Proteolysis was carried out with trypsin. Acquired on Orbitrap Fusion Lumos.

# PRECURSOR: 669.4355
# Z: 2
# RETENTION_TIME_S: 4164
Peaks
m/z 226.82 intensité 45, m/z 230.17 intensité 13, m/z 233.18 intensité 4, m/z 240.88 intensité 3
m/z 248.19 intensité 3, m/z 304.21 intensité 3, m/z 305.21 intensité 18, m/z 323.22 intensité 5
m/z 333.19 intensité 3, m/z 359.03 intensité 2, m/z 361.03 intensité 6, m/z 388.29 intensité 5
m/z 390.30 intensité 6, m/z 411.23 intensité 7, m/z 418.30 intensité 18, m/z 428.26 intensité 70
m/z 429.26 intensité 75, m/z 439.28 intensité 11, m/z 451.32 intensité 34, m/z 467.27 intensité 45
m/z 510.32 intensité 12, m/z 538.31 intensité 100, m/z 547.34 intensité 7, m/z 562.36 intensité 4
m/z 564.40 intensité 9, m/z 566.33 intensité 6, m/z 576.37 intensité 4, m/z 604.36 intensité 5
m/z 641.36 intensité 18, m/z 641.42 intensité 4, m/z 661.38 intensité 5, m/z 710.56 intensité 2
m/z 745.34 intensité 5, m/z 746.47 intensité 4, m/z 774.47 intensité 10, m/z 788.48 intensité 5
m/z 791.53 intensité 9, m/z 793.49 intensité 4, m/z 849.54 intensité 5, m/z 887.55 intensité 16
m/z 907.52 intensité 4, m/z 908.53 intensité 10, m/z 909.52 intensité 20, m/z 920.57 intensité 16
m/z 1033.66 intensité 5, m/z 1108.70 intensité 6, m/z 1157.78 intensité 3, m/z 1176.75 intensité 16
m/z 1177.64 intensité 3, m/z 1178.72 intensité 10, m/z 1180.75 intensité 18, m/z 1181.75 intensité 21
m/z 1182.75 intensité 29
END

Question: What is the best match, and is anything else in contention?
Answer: (tmtpro)-LEGGLLK(tmtpro)
How sure: high

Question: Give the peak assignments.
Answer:
451.32,y1
564.40,y2
791.53,y5
920.57,y6
418.30,b1
547.34,b2
604.36,b3
661.38,b4
774.47,b5
887.55,b6
390.30,a1
576.37,a3
746.47,a5
305.21,cleaved tag

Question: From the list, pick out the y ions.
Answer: y1, y2, y5 and y6.

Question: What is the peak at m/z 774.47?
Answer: That peak, m/z 774.47, is b5: the first 5 residues (LEGGL), charge 1+.